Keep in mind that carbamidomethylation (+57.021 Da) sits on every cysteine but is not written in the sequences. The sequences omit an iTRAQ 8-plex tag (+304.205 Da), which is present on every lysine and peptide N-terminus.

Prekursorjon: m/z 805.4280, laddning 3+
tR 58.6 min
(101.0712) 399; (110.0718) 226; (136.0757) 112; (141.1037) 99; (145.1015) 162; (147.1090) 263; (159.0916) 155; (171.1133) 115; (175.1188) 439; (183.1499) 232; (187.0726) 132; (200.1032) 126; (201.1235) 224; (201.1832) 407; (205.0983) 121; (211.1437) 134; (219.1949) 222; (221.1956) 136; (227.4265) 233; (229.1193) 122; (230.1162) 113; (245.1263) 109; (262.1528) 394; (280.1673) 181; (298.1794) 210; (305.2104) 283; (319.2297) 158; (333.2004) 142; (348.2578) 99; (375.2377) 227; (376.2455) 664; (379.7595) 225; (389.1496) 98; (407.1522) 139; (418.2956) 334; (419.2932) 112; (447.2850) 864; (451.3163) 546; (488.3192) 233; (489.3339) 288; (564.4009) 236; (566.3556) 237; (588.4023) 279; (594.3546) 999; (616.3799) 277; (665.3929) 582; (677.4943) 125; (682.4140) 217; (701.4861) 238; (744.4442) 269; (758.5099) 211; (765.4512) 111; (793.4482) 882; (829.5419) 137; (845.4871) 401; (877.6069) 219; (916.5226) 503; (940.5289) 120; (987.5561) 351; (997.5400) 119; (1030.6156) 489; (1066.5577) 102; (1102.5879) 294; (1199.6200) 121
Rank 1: AAFAQFGSDLDAATQQLLSR (prob. 99%)
Modifications: only the fixed ones
Elemental formula: C99[13C]7H168N29[15N]O34
Error: +3.2 ppm
Backbone bonds with an ion: 18 of 19
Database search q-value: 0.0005
Precursor neutral mass: 2413.262 Da
Order not shown by the fragments: S8-D9
Ion assignments: y1 +R 175.1188 | y2 +S 262.1528 | y3 +L 375.2377 | y4 +L 488.3192 | y5 +Q 616.3799 | y6 +Q 744.4442 | y7 +T 845.4871 | y8 +A 916.5226 | y9 +A 987.5561 | y10 +D 1102.5879 | b1 +A 376.2455 | b2 +A 447.2850 | b3 +F 594.3546 | b4 +A 665.3929 | b5 +Q 793.4482 | b6 +F 940.5289 | b7 +G 997.5400 | b9 +SD 1199.6200 | y2-17 245.1263 | b8-18 1066.5577 | a1 348.2578 | a2 419.2932 | a3 566.3556 | DA internal 187.0726 | AQ internal 200.1032 | LS internal 201.1235 | FG internal 205.0983 | DL internal 229.1193 | imm(Q) 101.0712 | tag ion 305.2104

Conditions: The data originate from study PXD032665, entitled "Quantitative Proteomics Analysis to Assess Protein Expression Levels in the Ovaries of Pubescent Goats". Source species: Capra hircus. Recorded for this sample: strain: Anhui white goat; material: ovary; itraq mix: prepubertal and pubertal ovaries. Protease used: trypsin. Source instrument: Q Exactive HF.